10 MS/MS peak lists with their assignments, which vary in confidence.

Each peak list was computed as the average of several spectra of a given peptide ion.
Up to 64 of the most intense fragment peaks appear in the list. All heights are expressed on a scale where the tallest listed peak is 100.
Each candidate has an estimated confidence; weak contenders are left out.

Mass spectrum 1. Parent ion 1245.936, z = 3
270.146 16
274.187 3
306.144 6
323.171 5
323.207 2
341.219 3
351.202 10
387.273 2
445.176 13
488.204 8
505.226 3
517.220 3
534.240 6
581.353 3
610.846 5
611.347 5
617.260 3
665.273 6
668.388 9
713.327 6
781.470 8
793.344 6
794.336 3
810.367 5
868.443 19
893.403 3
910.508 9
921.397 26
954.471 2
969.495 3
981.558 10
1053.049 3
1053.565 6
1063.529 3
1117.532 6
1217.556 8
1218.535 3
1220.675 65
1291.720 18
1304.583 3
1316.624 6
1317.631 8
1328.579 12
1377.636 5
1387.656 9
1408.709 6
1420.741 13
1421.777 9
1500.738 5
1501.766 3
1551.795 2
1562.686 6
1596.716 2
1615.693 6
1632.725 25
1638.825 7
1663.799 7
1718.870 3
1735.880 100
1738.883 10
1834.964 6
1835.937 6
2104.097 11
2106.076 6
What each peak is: int. PAT (270.15), y_2+ (274.19), b_3+ (306.14), y_3+ (387.27), int. PSME (445.18), int. PMMQ (488.20), b_5+ (534.24), y_5+ (581.35), y_12++ (610.85), y_12++ iso1 (611.35), b_6+ (665.27), y_6+ (668.39), y_7+ (781.47), b_7+ (793.34), b_7+ iso1 (794.34), y_17++ (868.44), a_8+ (893.40), y_8+ (910.51), b_8+ (921.40), y_9+ (981.56), b_11+ (1217.56), y_12+ (1220.68), y_13+ (1291.72), b_12+ (1304.58), y_14+ (1420.74), y_15+ (1551.80), b_16-NH3+ (1615.69), b_16+ (1632.73), y_16+ (1638.83), y_17-NH3+ (1718.87), y_17+ (1735.88), y_18+ (1834.96), y_21+ (2104.10)
First choice: YAAPMMQQPAQSN[Deamidated]AAAPATVPSMEAPAAAEISGHIVR
Confidence: fairly confident
Not ruled out: nothing close
Elemental formula: C160H255N45O52S3 | Bond coverage: 22 of 36 | Protein match: Biotin carboxyl carrier protein of acetyl-CoA carboxylase (accB, P0ABD8) | Protein positions: 48-84

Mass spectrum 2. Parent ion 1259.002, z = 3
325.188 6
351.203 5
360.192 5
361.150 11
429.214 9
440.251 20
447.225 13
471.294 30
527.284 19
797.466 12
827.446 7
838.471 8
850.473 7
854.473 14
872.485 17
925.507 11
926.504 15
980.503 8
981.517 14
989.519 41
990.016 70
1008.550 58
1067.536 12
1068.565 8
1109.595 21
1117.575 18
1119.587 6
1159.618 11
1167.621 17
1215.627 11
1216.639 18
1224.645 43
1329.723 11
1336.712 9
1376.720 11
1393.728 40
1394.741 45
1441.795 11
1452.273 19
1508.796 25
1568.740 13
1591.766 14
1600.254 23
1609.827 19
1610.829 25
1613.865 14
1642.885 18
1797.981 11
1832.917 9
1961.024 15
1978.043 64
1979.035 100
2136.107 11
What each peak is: int. GVPA (325.19), b_4-H2O+ (361.15), b_9-H2O+ (854.47), b_9+ (872.49), y_19-NH3++ (981.52), y_19++ (990.02), y_9+ (1008.55), y_10+ (1109.60), y_23++ (1167.62), b_12+ (1215.63), y_11+ (1224.65), y_13-H2O+ (1376.72), y_13+ (1394.74), b_14+ (1441.80), y_28++ (1452.27), y_29++ (1508.80), y_15+ (1610.83), y_31++ (1613.87), y_36-NH3++ (1797.98), y_19-H2O+ (1961.02), y_19+ (1979.04)
First choice: YAGSLGPLLSQQLIAQGVPASLTN[Deamidated]GIN[Deamidated]TPDSQIAHLK
Confidence: tentative
Not ruled out: YAGSLGPLLSQQLIAQ[Deamidated]GVPASLTNGIN[Deamidated]TPDSQIAHLK, doubtful; YAGSLGPLLSQQLIAQ[Deamidated]GVPASLTN[Deamidated]GINTPDSQIAHLK, doubtful; YAGSLGPLLSQQ[Deamidated]LIAQGVPASLTNGIN[Deamidated]TPDSQIAHLK, doubtful
The peaks do not settle the modification site.

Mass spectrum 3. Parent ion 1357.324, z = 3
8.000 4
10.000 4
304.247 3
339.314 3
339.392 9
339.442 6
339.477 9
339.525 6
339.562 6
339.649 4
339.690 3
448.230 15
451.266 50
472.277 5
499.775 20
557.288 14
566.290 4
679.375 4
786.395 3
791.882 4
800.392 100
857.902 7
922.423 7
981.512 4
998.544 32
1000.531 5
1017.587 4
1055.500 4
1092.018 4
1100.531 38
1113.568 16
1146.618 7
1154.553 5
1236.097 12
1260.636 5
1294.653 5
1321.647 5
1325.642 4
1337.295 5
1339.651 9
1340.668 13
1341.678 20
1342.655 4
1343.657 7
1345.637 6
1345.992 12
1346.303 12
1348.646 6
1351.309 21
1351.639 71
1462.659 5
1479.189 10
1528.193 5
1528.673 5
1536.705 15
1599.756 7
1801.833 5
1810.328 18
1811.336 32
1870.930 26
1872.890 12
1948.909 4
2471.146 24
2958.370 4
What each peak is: b_3+ (448.23), y_3+ (451.27), y_7++ (499.78), y_8++ (557.29), y_4+ (566.29), y_5+ (679.38), y_13-NH3++ (791.88), y_13++ (800.39), y_14++ (857.90), y_15++ (922.42), y_7-NH3+ (981.51), y_7+ (998.54), b_8+ (1017.59), y_18-NH3++ (1092.02), y_18++ (1100.53), y_8+ (1113.57), b_9+ (1146.62), b_21++ (1236.10), y_10+ (1342.66), y_10+ iso1 (1343.66), precursor-H2O+++ (1351.31), precursor-NH3+++ (1351.64), y_25++ (1462.66), b_26++ (1479.19), b_27-NH3++ (1528.19), b_27-NH3++ iso1 (1528.67), b_27++ (1536.71), y_13+ (1599.76), b_31-NH3++ (1801.83), b_31++ (1810.33), b_16+ (1870.93), b_21+ (2471.15)
First choice: YQRPLFIVENGFGAYDKVEEDGSINDDYRIDYLR
Confidence: fairly confident
Not ruled out: nothing close
Elemental formula: C183H269N47O59 | Bond coverage: 13 of 33 | Protein match: 6-phospho-beta-glucosidase BglA (bglA, Q46829) | Protein positions: 369-402

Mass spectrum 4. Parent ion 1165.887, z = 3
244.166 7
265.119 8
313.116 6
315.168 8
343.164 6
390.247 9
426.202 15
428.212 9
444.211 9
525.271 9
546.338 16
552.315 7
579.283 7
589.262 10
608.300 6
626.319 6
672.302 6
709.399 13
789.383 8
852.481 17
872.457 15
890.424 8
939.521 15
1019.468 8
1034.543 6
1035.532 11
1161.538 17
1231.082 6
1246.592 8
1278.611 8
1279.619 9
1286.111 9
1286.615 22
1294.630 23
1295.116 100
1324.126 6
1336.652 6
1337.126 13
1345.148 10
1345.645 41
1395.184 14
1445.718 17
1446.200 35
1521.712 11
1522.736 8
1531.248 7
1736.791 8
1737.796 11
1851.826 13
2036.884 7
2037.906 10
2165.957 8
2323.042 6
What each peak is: b_2+ (265.12), y_3+ (390.25), y_7-NH3++ (428.21), y_5+ (546.34), int. PGIGVQ (552.32), b_6-NH3+ (589.26), y_6+ (709.40), b_8-NH3+ (789.38), y_7+ (872.46), b_9-NH3+ (890.42), y_16++ (1019.47), y_8+ (1035.53), y_19++ (1161.54), y_21++ (1246.59), y_10+ (1278.61), y_10+ iso1 (1279.62), y_22-H2O++ (1286.11), y_22-NH3++ (1286.62), y_22++ (1295.12), y_23-H2O++ (1336.65), y_23-NH3++ (1337.13), y_23++ (1345.65), y_24++ (1395.18), y_25++ (1445.72), y_25++ iso1 (1446.20), y_12+ (1521.71), y_12+ iso1 (1522.74), y_14+ (1737.80), y_15+ (1851.83), y_16+ (2037.91), y_17+ (2165.96)
First choice: YTNGGLTVTPGIGVQWNSEN[Deamidated]QNEYYYGVSRK
Confidence: tentative
Not ruled out: YTNGGLTVTPGIGVQWNSENQN[Deamidated]EYYYGVSRK, doubtful; YTNGGLTVTPGIGVQWN[Deamidated]SENQNEYYYGVSRK, doubtful
The peaks do not settle the modification site.
Protein match: MltA-interacting protein (mipA, P0A908) | Protein positions: 149-179

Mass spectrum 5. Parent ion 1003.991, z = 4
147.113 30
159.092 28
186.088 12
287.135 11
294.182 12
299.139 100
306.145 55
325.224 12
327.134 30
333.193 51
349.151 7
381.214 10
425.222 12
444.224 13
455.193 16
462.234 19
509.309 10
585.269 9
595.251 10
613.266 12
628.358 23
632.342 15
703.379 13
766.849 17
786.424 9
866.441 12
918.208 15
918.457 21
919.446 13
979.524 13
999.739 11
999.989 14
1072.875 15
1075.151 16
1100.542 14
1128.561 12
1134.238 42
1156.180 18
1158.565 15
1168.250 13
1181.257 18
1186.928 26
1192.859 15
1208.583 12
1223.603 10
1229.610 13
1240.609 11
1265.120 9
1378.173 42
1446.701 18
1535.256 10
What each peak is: y_1+ (147.11), imm. W (159.09), int. QG (186.09), int. QGT (287.14), a_2+ (299.14), int. PVK (325.22), b_2+ (327.13), y_2+ (333.19), int. YQG (349.15), int. PSPV (381.21), y_3-H2O+ (444.22), b_3+ (455.19), y_3+ (462.23), int. PSPVK (509.31), a_5+ (585.27), b_5-H2O+ (595.25), b_5+ (613.27), y_5+ (632.34), y_6+ (703.38), y_7+ (866.44), y_8+ (979.52), precursor-NH3++++ (999.74), precursor-NH3++++ iso1 (999.99), y_27+++ (1072.88), y_18++ (1100.54), y_29+++ (1134.24), y_31+++ (1186.93), y_20++ (1208.58), y_10+ (1223.60), y_32+++ (1229.61), b_11-H2O+ (1240.61), y_21++ (1265.12), y_23++ (1378.17), y_24++ (1446.70)
First choice: YYQGTPSPVKHPELTDMVIFRENSEDIYAGIEWK
Confidence: confident
Not ruled out: nothing close
Elemental formula: C183H270N44O56S | Bond coverage: 17 of 33 | Protein match: Isocitrate dehydrogenase [NADP] (icd, P08200) | Protein positions: 133-166

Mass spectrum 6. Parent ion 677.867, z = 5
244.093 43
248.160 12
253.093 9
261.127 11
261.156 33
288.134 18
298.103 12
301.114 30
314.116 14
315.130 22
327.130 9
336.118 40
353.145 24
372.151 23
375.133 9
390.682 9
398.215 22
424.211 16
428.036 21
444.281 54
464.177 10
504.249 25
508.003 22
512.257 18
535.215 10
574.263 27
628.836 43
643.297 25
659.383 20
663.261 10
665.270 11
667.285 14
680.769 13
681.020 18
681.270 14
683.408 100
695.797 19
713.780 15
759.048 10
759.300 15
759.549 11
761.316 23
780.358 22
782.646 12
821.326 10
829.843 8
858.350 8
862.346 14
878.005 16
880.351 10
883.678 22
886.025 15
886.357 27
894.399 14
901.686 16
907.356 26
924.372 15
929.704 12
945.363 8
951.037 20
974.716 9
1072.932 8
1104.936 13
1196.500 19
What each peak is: y_3+ (261.16), int. GDQ (301.11), int. DQA (315.13), b_3+ (336.12), int. GDQA (372.15), int. AGMD (375.13), y_7++ (390.68), y_4+ (398.22), b_4+ (464.18), y_5+ (512.26), b_5+ (535.22), y_6+ (643.30), y_18+++ (665.27), y_12++ (667.29), y_13++ (695.80), y_14++ (761.32), y_7+ (780.36), y_21+++ (782.65), y_15-NH3++ (821.33), y_15++ (829.84), y_16++ (858.35), y_24+++ (883.68), y_8+ (894.40), y_25+++ (907.36), y_26+++ (951.04), y_27+++ (974.72), y_20-CH4SO++ (1072.93), y_20++ (1104.94), y_11+ (1196.50)
First choice: YGDQAMAGMDHSQM[Oxidation]MGHMGHGNMNHMNHGGK
Confidence: tentative
Not ruled out: YGDQAMAGMDHSQMM[Oxidation]GHMGHGNMNHMNHGGK, tentative; YGDQAM[Oxidation]AGMDHSQMMGHMGHGNMNHMNHGGK, doubtful; YGDQAMAGM[Oxidation]DHSQMMGHMGHGNMNHMNHGGK, doubtful
The peaks do not settle the modification site.
Protein match: Multicopper oxidase CueO (cueO, P36649) | Protein positions: 371-401

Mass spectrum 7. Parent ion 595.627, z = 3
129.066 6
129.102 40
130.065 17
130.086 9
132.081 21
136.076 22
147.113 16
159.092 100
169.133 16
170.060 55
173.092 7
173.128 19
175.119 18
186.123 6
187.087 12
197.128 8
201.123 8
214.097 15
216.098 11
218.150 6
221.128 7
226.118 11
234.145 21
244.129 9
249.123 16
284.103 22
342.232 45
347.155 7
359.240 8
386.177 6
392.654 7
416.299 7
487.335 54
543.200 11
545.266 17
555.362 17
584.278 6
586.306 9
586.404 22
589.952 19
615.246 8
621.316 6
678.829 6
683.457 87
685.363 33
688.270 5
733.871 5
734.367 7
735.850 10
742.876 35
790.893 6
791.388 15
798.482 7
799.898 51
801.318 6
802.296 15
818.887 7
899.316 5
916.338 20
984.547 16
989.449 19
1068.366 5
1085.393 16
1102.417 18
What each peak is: y_1-H2O+ (129.10), y_1-NH3+ (130.09), y_1+ (147.11), imm. W (159.09), int. PV-CO (169.13), int. PV (197.13), b_2-NH3+ (284.10), y_6++ (342.23), int. N[Deamidated]NR (386.18), b_6-NH3++ (392.65), y_3+ (416.30), y_4+ (487.34), b_9-NH3++ (543.20), y_5+ (586.40), precursor-NH3+++ (589.95), y_6+ (683.46), y_12++ (685.36), y_13-H2O++ (733.87), y_13-NH3++ (734.37), y_13++ (742.88), y_14-H2O++ (790.89), y_14-NH3++ (791.39), y_7+ (798.48), y_14++ (799.90), y_9+ (984.55), b_9-NH3+ (1085.39), b_9+ (1102.42)
First choice: WNN[Deamidated]NRN[Deamidated]GEDPVAIRK
Confidence: fairly confident
Not ruled out: WNNN[Deamidated]RN[Deamidated]GEDPVAIRK, doubtful; WNN[Deamidated]N[Deamidated]RNGEDPVAIRK, doubtful
The peaks do not settle the modification site.
Elemental formula: C75H117N25O26 | Bond coverage: 10 of 14 | Protein match: Succinate dehydrogenase flavoprotein subunit (sdhA, P0AC41) | Protein positions: 447-461

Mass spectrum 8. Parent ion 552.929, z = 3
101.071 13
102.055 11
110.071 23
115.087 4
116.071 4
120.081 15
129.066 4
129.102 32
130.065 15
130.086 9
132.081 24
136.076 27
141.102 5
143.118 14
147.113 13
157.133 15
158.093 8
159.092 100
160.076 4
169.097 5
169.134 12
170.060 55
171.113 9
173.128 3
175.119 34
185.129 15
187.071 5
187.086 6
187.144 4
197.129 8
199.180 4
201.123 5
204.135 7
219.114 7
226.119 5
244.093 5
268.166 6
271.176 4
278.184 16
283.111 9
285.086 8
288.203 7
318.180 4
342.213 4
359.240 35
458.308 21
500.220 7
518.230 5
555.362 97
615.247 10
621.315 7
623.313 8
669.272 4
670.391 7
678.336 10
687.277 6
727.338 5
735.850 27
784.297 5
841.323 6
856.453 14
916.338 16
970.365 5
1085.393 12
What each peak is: imm. E (102.06), int. VA-CO (143.12), int. AI-CO (157.13), y_1-NH3+ (158.09), imm. W (159.09), int. PV-CO (169.13), int. VA (171.11), y_1+ (175.12), int. AI (185.13), int. GE (187.07), int. PV (197.13), int. PVA (268.17), y_2-NH3+ (271.18), y_5++ (278.18), b_2-NH3+ (285.09), y_2+ (288.20), y_3-NH3+ (342.21), y_3+ (359.24), y_4+ (458.31), int. N[Deamidated]NNR (500.22), y_5+ (555.36), y_11++ (621.32), b_5-NH3+ (669.27), y_6+ (670.39), y_12++ (678.34), y_13-NH3++ (727.34), y_13++ (735.85), b_6-NH3+ (784.30), b_7-NH3+ (841.32), y_8+ (856.45), b_8-NH3+ (970.37), b_9-NH3+ (1085.39)
First choice: WN[Deamidated]NNRN[Deamidated]GEDPVAIR
Confidence: fairly confident
Not ruled out: WN[Deamidated]NN[Deamidated]RNGEDPVAIR, doubtful
The peaks do not settle the modification site.
Elemental formula: C69H105N23O25 | Bond coverage: 10 of 13 | Protein match: Succinate dehydrogenase flavoprotein subunit (sdhA, P0AC41) | Protein positions: 447-460

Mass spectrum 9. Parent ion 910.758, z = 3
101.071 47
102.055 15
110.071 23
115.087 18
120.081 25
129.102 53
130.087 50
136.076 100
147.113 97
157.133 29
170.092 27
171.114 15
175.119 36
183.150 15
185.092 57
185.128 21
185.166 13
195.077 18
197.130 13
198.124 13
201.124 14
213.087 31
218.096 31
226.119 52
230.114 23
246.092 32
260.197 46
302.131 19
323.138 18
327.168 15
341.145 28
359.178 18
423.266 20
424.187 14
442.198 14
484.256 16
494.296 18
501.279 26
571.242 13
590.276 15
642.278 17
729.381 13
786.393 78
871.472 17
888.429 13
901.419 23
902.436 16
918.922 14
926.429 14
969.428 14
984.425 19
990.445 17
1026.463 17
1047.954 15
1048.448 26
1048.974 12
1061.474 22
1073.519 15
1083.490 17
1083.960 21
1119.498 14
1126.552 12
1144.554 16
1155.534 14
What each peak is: imm. Q (101.07), imm. E (102.06), y_1-H2O+ (129.10), y_1-NH3+ (130.09), imm. Y (136.08), y_1+ (147.11), a_2+ (185.09), b_2-H2O+ (195.08), b_2+ (213.09), y_2+ (260.20), int. TEA (302.13), b_3-H2O+ (323.14), int. PQT (327.17), b_3+ (341.15), y_3+ (423.27), b_4-H2O+ (424.19), b_4+ (442.20), y_4+ (494.30), b_5+ (571.24), b_6+ (642.28), y_9+ (1061.47), b_11+ (1155.53)
First choice: DPQTEAIVMIGEIGGSAEEEAAAYIK with a potassium ion in place of a proton (+37.956 Da); the site is not settled
Confidence: fairly confident
Not ruled out: nothing close
Protein match: Succinate--CoA ligase [ADP-forming] subunit alpha (sucD, P0AGE9) | Protein positions: 198-223

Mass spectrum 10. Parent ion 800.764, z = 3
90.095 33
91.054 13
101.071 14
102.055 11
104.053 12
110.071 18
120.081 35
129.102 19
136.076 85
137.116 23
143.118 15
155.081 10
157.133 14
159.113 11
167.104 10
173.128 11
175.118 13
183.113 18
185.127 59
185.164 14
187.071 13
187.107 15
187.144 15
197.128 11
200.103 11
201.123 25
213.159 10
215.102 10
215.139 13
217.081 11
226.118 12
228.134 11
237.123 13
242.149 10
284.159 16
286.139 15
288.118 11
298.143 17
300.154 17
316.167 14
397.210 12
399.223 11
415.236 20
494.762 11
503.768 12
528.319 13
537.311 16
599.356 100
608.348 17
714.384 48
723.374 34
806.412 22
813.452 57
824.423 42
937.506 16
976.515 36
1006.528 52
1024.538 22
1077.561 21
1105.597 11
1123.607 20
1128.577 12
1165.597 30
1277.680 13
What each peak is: imm. Q (101.07), imm. E (102.06), imm. F (120.08), y_1+ (175.12), y_20-NH3++ (1024.54)
First choice: AT[Oxidation]FVVDPQGIIQAIEVTAEGIGR
Confidence: tentative
Not ruled out: PDHQLKAWAEKQVLENPLQR, doubtful
More than one sequence is compatible with the scan.

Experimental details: The specimen is from Escherichia coli. Peptides were fragmented with HCD.